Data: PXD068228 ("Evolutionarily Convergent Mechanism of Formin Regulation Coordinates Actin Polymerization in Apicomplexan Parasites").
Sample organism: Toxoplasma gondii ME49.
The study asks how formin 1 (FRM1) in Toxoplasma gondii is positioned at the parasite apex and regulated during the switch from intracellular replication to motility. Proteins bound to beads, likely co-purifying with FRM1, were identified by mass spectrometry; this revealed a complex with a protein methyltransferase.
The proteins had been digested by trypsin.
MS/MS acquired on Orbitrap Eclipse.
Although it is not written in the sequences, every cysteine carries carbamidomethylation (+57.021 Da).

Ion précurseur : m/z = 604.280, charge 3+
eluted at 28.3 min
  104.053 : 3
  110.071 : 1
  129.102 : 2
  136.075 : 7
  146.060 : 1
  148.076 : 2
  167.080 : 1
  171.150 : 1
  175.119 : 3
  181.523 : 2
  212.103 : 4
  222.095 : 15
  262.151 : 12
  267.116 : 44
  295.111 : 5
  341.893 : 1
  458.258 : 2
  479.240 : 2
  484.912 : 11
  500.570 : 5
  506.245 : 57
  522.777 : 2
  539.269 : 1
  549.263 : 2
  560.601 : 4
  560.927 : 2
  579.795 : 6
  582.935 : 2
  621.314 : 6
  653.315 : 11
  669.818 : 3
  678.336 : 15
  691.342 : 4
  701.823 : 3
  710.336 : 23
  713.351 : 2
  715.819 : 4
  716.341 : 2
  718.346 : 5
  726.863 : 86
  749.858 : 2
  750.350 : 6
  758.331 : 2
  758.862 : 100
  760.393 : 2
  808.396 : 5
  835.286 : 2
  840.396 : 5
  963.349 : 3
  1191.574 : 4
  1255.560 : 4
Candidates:
#1 MYPNM(ox)NERPLSAESR (99%)
Elemental formula: C74H119N23O26S2
Theoretical neutral mass: 1809.8138 Da
Bonds covered: 10 of 14
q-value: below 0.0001
Stretches of unproven order: R8-L10, S11-E13
Marked peaks:
mz,ion
104.053,Imm-M
136.075,Imm-Y
175.119,y(1)
212.103,internal PN
262.151,y(2)
267.116,a(2)
295.111,b(2)
458.258,y(8)^2
506.245,y(13)^3
522.777,y(9)^2
549.263,y(5)
560.601,y(14)^3
579.795,y(10)^2
621.314,y(11)-CH4SO^2
653.315,y(11)^2
678.336,y(12)-CH4SO^2
701.823,b(12)-H2O^2
710.336,y(12)^2
726.863,y(13)-CH4SO^2
749.858,y(13)-H2O^2
750.350,y(13)-NH3^2
758.862,y(13)^2
808.396,y(14)-CH4SO^2
840.396,y(14)^2